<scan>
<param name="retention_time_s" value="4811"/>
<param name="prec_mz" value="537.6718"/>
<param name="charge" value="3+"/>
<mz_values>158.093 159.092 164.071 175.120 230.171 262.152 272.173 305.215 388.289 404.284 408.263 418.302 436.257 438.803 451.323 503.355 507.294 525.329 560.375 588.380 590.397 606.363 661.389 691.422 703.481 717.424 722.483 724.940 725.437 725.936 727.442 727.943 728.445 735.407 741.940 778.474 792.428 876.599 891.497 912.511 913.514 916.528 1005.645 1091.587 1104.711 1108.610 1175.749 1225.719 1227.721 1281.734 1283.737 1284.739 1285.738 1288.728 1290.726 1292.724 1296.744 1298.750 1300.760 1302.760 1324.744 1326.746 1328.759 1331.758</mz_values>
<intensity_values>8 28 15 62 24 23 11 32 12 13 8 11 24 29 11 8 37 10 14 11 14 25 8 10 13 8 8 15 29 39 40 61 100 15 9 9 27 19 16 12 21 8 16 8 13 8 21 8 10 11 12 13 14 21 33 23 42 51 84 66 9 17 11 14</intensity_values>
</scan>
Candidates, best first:
1) [TMTpro]-MAVEGVLK[TMTpro]R: 99%
Precursor error: +6.3 ppm; From protein: von Willebrand factor A domain-containing protein 8 (Vwa8, Q8CC88); Species: Mus musculus
Annotation: 175.120 -> y1, 876.599 -> y5, 438.803 -> y5++, 1005.645 -> y6, 1104.711 -> y7, 1175.749 -> y8, 588.380 -> y8++, 436.257 -> b1, 507.294 -> b2, 606.363 -> b3, 735.407 -> b4, 792.428 -> b5, 891.497 -> b6, 158.093 -> y1-NH3, 590.397 -> y2-NH3, 703.481 -> y3-NH3, 408.263 -> a1, 305.215 -> cleaved tag

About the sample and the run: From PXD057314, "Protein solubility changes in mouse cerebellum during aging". organism=Mus musculus. The study examines how protein solubility in mouse cerebellum changes with age, profiling soluble and insoluble (insolubilome) tissue fractions. Samples were pooled in one 18-plex TMT set, and each run is one basic pH reverse phase fraction of that pooled mix. Conditions of this sample: run type: fraction series; material: cerebellum; fraction: 20. Digestion of the proteins employed trypsin. Instrument used: Orbitrap Exploris 480. Fragmentation used: HCD.